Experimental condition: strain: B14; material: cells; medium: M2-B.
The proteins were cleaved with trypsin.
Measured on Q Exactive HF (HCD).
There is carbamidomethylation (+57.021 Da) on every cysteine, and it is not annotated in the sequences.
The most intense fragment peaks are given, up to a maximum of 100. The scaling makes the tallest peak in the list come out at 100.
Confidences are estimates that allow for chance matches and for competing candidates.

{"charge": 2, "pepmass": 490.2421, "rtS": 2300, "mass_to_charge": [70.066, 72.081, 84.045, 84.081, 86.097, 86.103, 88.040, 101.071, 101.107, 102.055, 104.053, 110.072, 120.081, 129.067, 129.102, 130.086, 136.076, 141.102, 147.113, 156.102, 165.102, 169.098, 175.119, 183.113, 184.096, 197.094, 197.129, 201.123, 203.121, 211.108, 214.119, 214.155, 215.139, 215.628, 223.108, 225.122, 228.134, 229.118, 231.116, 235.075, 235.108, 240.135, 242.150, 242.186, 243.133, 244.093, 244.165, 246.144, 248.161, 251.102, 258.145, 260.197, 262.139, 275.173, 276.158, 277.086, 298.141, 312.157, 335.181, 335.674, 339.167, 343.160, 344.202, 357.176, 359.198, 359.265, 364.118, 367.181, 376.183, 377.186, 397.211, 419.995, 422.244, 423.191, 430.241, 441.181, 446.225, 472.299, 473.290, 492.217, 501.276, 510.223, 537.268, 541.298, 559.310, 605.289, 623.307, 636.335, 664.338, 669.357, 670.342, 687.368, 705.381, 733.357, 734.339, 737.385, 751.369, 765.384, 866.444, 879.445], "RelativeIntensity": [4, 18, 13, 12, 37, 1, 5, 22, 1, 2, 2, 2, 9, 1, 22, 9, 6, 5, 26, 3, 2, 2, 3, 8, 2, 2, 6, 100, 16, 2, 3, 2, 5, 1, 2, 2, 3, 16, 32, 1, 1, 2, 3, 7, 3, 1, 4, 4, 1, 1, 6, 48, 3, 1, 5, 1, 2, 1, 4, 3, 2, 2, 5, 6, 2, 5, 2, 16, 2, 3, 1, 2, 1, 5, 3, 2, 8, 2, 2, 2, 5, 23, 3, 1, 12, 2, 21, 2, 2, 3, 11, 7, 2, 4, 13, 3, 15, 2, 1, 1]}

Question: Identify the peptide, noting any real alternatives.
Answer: DLQLSM[Oxidation]EK
Est. probability: 99%

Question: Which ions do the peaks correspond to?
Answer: y1 = 147.11, y2 = 276.16, y3 = 423.19, y4 = 510.22, y5 = 623.31, y5++ = 312.16, y6 = 751.37, y6++ = 376.18, b2 = 229.12, b3 = 357.18, y1-H2O = 129.10, y1-NH3 = 130.09, y2-H2O = 258.15, y4-CH4SO = 446.23, y4-H2O = 492.22, y5-CH4SO = 559.31, y6-CH4SO = 687.37, y6-H2O = 733.36, y6-NH3 = 734.34, y6-H2O++ = 367.18, b2-H2O = 211.11, b3-H2O = 339.17, a1 = 88.04, a2 = 201.12, int. LQ-CO = 214.16, int. SM[Oxidation] = 235.08, int. LQ = 242.15, int. M[Oxidation]E = 277.09, int. SM[Oxidation]E = 364.12, imm E-H2O = 84.05, imm K-NH3 = 84.08, imm L/I = 86.10, imm Q = 101.07, imm K = 101.11, imm E = 102.06, imm M = 104.05